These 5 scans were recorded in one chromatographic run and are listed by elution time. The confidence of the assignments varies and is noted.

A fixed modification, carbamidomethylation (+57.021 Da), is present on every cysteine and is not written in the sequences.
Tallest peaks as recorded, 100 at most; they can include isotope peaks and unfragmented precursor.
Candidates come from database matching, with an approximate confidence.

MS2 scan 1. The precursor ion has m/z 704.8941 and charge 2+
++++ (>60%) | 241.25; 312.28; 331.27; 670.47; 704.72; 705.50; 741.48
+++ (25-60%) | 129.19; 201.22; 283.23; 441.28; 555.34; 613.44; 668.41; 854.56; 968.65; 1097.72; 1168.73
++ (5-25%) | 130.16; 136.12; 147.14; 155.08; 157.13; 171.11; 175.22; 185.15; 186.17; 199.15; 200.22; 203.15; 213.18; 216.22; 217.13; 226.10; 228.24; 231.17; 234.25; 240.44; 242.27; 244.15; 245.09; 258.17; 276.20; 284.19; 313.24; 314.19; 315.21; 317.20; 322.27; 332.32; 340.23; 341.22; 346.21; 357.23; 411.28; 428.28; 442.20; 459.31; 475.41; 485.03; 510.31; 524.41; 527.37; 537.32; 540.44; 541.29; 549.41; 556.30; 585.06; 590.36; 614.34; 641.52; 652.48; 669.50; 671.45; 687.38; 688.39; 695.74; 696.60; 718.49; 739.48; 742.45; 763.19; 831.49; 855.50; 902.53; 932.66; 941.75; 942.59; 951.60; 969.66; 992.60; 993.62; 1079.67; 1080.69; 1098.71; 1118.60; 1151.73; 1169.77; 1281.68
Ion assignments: y1 +K = 147.14, y2 +S = 234.25, y3 +P = 331.27, y4 +K = 459.31, y6 +PG = 613.44, y7 +G = 670.47, y8 +A = 741.48, y9 +L = 854.56, y10 +N = 968.65, y10²⁺ = 485.03, y11 +E = 1097.72, y11²⁺ = 549.41, y12 +A = 1168.73, y12²⁺ = 585.06, y13 +L = 1281.68, y13²⁺ = 641.52, b2 +(fo)-VL = 241.25, b3 +A = 312.28, b4 +E = 441.28, b5 +N = 555.34, b6 +L = 668.41, b7 +A = 739.48, y1-H2O = 129.19, y2-H2O = 216.22, y2-NH3 = 217.13, y7-H2O = 652.48, y10-NH3 = 951.60, y11-H2O = 1079.67, y12-NH3 = 1151.73, b5-H2O = 537.32, b10-H2O = 932.66, a2 = 213.18, a5 = 527.37, b4 iso1 = 442.20, b5 iso1 = 556.30, y6 iso1 = 614.34, b6 iso1 = 669.50, y7 iso1 = 671.45, y8 iso1 = 742.45, y9 iso1 = 855.50, y10 iso1 = 969.66, y11 iso1 = 1098.71, y12 iso1 = 1169.77
Proposed sequence: (fo)-VLAENLAGPGKPSK, probability 0.90
Intensity explained: 57%; Organism: Homo sapiens; Neutral mass: 1407.774 Da

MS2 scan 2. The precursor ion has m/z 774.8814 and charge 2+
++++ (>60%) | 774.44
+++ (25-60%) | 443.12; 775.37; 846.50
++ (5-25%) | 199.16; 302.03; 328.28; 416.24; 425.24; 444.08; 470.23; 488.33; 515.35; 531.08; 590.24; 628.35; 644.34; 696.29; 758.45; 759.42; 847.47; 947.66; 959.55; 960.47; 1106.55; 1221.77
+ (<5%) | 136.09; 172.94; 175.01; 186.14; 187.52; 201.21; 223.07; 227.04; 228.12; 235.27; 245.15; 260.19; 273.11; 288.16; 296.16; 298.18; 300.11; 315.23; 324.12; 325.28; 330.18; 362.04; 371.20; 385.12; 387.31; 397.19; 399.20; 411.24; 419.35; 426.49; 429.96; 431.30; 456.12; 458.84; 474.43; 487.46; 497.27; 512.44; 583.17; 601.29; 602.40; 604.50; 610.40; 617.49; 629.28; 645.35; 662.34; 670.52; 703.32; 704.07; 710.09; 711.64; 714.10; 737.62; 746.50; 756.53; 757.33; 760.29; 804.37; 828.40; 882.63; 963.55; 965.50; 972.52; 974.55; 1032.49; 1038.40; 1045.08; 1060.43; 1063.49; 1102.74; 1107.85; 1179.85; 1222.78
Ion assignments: y1 +R = 175.01, y2 +L = 288.16, y3 +Q = 416.24, y5 +LD = 644.34, y6 +D = 759.42, y7 +S = 846.50, y8 +I = 959.55, y9 +F = 1106.55, y10 +D = 1221.77, b2 +(fo)-IG = 199.16, b3 +E = 328.28, b4 +D = 443.12, b5 +F = 590.24, b6 +I = 703.32, y3-NH3 = 399.20, y6-H2O²⁺ = 371.20, y7-H2O = 828.40, b4-H2O = 425.24, a3 = 300.11, b4 iso1 = 444.08, y5 iso1 = 645.35, y6 iso1 = 760.29, y7 iso1 = 847.47, y8 iso1 = 960.47, y10 iso1 = 1222.78
Proposed sequence: (fo)-IGEDFISDLDQLR, probability 0.90
Intensity explained: 34%; Organism: Homo sapiens; Neutral mass: 1547.748 Da

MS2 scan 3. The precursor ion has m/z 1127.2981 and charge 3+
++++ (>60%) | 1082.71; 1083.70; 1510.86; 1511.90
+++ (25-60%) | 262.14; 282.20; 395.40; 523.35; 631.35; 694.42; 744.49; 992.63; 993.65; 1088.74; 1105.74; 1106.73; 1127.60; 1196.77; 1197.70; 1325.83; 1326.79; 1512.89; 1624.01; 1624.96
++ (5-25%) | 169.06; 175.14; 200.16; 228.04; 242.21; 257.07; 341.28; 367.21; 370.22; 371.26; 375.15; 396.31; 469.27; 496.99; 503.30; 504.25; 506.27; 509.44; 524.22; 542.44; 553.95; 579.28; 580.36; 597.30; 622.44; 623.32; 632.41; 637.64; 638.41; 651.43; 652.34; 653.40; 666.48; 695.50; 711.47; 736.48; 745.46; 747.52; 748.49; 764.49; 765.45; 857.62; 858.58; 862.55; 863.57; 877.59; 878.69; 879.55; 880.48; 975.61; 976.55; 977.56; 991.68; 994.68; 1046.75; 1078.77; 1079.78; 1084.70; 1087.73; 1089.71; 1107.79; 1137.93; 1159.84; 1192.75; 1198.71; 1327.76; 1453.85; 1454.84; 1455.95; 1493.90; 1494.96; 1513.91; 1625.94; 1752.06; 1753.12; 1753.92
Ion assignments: y1 +R = 175.14, y2 +S = 262.14, y4 +QI = 503.30, y5 +Q = 631.35, y6 +L = 744.49, y7 +L = 857.62, y9 +PQ(deam) = 1083.70, y9²⁺ = 542.44, y11 +EN = 1326.79, y12 +Q = 1454.84, y13 +G = 1511.90, y14 +L = 1624.96, b3 +QVI = 341.28, b4 +Q = 469.27, b5 +Q = 597.30, b6 +N = 711.47, b8 +PA = 879.55, b9 +L = 992.63, b10 +L = 1105.74, b16²⁺ = 878.69, b5-NH3 = 580.36, b6-NH3 = 694.42, b8-NH3 = 862.55, b9-NH3 = 975.61, b10-H2O = 1087.73, a2 = 200.16, y5 iso1 = 632.41, b6-NH3 iso1 = 695.50, y6 iso1 = 745.46, y7 iso1 = 858.58, b8 iso1 = 880.48, b9-NH3 iso1 = 976.55, b9 iso1 = 993.65, y9 iso1 = 1084.70, b10 iso1 = 1106.73, y11 iso1 = 1327.76, y12 iso1 = 1455.95, y13 iso1 = 1512.89, y14 iso1 = 1625.94
Proposed sequence: QVIQQNPALLPALLQQLGQENPQ(deam)LLQQISR, probability 0.45; alternatively QVIQQNPALLPALLQQLGQEN(deam)PQLLQQISR, probability 0.15; alternatively QVIQQNPALLPALLQQLGQENPQLLQ(deam)QISR, probability 0.05; alternatively QVIQQNPALLPALLQQLGQ(deam)ENPQLLQQISR, probability 0.05
The site of the modification is ambiguous.
Neutral mass: 3378.872 Da

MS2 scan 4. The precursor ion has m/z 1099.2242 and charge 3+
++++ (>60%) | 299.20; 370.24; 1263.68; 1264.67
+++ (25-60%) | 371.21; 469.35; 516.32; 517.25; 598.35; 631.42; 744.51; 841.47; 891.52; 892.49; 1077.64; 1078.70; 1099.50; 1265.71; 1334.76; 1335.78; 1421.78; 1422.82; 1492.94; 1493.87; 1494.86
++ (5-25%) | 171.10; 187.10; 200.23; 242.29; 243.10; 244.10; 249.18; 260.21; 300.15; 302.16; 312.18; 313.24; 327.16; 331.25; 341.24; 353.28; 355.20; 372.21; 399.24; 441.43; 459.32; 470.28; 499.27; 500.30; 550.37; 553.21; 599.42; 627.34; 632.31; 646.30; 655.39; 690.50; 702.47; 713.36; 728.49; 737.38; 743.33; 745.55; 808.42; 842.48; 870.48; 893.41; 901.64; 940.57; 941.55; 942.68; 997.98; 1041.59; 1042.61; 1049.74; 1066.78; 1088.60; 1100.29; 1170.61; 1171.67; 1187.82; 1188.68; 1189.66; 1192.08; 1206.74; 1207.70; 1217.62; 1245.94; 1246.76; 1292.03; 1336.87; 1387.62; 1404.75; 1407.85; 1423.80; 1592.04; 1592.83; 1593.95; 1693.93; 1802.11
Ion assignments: y2 +LK = 260.21, y3 +A = 331.25, y4 +Q = 459.32, y5 +G = 516.32, y6 +D = 631.42, y7 +L = 744.51, y8 +F = 891.52, y9 +W = 1077.64, y10 +E = 1206.74, y11 +G = 1263.68, y12 +A = 1334.76, y13 +S = 1421.78, y14 +A = 1492.94, b2 +AV = 171.10, b3 +Q = 299.20, b4 +A = 370.24, b5 +V = 469.35, b6 +E = 598.35, b7 +G = 655.39, b9 +GE = 841.47, b10 +V = 940.57, b11 +T = 1041.59, y2-H2O = 242.29, y3-H2O = 313.24, y10-NH3 = 1189.66, b4-NH3 = 353.28, b12-H2O = 1170.61, b12-NH3 = 1171.67, y4-H2O or a5 = 441.43, y13-NH3 or y27-H2O²⁺ = 1404.75, b4 iso1 = 371.21, y5 iso1 = 517.25, b6 iso1 = 599.42, b10 iso1 = 941.55, y11 iso1 = 1264.67, y14 iso1 = 1493.87
Proposed sequence: AVQAVEGGEVTFSVDLTVASAGEWFLDGQALK at M+1, probability 0.99
Intensity explained: 51%; Organism: Homo sapiens; Neutral mass: 3294.651 Da (M+1 peak)

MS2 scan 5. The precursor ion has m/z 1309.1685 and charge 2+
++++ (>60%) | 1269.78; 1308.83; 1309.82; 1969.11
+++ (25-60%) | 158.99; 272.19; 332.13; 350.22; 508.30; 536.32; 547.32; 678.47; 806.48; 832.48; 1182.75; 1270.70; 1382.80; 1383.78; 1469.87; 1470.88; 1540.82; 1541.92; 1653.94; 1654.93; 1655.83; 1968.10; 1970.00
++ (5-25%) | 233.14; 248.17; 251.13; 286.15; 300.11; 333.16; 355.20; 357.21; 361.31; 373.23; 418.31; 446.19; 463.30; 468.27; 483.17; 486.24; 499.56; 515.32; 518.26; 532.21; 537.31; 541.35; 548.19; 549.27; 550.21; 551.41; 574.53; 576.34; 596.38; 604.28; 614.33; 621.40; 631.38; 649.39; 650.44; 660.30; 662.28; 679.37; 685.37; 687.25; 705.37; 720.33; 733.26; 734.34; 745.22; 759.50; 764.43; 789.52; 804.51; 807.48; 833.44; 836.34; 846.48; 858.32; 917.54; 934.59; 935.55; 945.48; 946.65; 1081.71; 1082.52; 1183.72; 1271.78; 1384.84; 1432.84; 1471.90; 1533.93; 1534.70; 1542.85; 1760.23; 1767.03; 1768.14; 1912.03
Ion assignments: y2 +TK = 248.17, y3 +I = 361.31, y4 +W = 547.32, y5 +M = 678.47, y6 +Q = 806.48, y7 +Q = 934.59, y8 +F = 1081.71, y9 +T = 1182.75, y10 +S = 1269.78, y11 +L = 1382.80, y12 +S = 1469.87, y13 +A = 1540.82, y14 +L = 1653.94, y15 +I = 1767.03, y18 +GGS = 1968.10, b2 +YS = 251.13, b3 +V = 350.22, b4 +W = 536.32, b5 +I = 649.39, y6-NH3 = 789.52, y7-NH3 = 917.54, b2-H2O = 233.14, b3-H2O = 332.13, b4-H2O = 518.26, b5-H2O = 631.38, b8-H2O = 832.48, b9-H2O = 945.48, a4 = 508.30, a5 = 621.40, immonium W = 158.99, b4 iso1 = 537.31, y6 iso1 = 807.48, b8-H2O iso1 = 833.44, b9-H2O iso1 = 946.65, y8 iso1 = 1082.52, y10 iso1 = 1270.70, y11 iso1 = 1383.78, y13 iso1 = 1541.92, y15 iso1 = 1768.14
Proposed sequence: YSVWIGGSILASLSTFQQMWITK at M+1, probability 0.35; alternatively YSVWIGGSILASLSTFQ(deam)QMWITK, probability 0.30; alternatively YSVWIGGSILASLSTFQQ(deam)MWITK, probability 0.15
Neutral mass: 2616.322 Da (M+1 peak)

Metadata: Sample origin: Homo sapiens. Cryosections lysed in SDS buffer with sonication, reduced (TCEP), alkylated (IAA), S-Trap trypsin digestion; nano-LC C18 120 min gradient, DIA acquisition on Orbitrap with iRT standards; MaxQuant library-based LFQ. Experimental condition: material: skeletal muscle biopsy; clinical group: healthy (no neuromuscular disorder); extract: whole tissue protein lysate, tryptic digest. The digest was prepared with trypsin. Recorded with HCD fragmentation (instrument: Orbitrap Fusion Lumos). Low-resolution MS/MS; allow 0.5 m/z on fragment masses.